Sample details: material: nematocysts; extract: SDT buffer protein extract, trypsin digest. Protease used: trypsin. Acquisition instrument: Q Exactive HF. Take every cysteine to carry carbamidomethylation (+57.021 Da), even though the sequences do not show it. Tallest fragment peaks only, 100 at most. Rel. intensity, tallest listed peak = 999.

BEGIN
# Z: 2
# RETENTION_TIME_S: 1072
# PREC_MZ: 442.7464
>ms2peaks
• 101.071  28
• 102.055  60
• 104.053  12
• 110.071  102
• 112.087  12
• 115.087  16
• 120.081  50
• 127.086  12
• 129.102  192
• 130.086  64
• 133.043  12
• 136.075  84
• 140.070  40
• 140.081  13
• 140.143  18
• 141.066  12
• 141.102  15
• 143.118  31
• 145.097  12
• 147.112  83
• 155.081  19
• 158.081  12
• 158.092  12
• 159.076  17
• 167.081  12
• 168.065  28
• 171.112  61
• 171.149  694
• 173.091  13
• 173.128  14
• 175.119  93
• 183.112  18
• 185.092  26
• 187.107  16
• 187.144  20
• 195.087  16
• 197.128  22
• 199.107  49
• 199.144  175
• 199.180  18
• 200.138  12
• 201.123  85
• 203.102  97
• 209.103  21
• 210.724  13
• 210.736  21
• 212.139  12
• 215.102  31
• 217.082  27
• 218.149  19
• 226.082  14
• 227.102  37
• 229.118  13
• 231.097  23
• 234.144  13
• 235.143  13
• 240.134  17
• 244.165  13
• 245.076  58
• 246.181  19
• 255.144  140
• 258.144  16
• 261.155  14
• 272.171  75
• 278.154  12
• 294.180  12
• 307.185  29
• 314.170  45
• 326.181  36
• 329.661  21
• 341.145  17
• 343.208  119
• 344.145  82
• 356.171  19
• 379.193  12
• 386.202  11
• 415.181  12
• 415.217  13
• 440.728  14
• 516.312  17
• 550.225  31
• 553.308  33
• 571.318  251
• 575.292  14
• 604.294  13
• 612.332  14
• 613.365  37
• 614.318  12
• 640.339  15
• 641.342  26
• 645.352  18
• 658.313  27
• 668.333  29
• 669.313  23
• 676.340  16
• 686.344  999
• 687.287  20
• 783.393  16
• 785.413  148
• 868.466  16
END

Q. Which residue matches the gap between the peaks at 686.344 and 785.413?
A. The difference is 99.069, which corresponds to valine (V), residue mass 99.068.

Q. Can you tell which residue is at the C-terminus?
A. R, that is, arginine.

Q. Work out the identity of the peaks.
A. 102.055 = E immonium, 112.087 = R-NH3 immonium, 143.118 = int(VA-CO), 158.092 = y1-NH3, 171.112 = int(VA), 171.149 = a2, 175.119 = y1, 187.107 = int(VD-CO), 199.144 = b2, 201.123 = int(EV-CO), 215.102 = int(VD), 217.082 = int(DE-CO), 229.118 = int(EV), 245.076 = int(DE), 255.144 = y2-NH3, 272.171 = y2, 314.170 = b3, 326.181 = y3-NH3, 343.208 = y3, 344.145 = int(VDE), 415.181 = int(DEVA), 553.308 = y5-H2O, 571.318 = y5, 668.333 = y6-H2O, 669.313 = y6-NH3, 686.344 = y6, 785.413 = y7

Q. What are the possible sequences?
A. VVDEVAPR, firm, 99%

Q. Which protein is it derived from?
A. Uncharacterized protein LOC116306312 (LOC116306312, A0A6P8J3P4, Actinia tenebrosa), residues 297 to 304; it is shared, with other genes numbering 1.

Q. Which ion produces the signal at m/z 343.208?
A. m/z: 343.208 | Ion: y3 | Description: the last 3 residues (APR), charge 1+